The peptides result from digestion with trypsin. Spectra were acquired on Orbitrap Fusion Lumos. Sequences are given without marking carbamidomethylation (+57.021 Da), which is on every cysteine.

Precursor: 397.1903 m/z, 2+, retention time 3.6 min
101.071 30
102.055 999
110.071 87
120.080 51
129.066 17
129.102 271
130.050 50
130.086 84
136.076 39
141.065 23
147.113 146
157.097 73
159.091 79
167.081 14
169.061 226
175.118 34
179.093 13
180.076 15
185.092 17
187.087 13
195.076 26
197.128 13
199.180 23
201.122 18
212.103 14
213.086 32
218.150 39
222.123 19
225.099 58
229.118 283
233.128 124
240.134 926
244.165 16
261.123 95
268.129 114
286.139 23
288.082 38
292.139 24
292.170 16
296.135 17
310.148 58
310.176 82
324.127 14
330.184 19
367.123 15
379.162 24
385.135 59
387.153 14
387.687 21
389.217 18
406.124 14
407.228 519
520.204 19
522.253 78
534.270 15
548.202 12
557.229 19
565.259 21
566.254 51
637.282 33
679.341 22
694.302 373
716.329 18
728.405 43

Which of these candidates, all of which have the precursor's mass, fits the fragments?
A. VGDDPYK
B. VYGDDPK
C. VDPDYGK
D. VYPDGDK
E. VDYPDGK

A = VGDDPYK. How many b and y ions does each candidate match? 8 for A, 3 for B, 2 for C, 2 for D and 2 for E.

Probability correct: 99%
Peak assignments: a2 129.102, y1-NH3 130.086, Imm-Y 136.076, y1 147.113, b2 157.097, internal-GDD 288.082, y2 310.176, internal-GDDP 385.135, b4 387.153, y3-H2O 389.217, y3 407.228, y4 522.253, y5 637.282, y6 694.302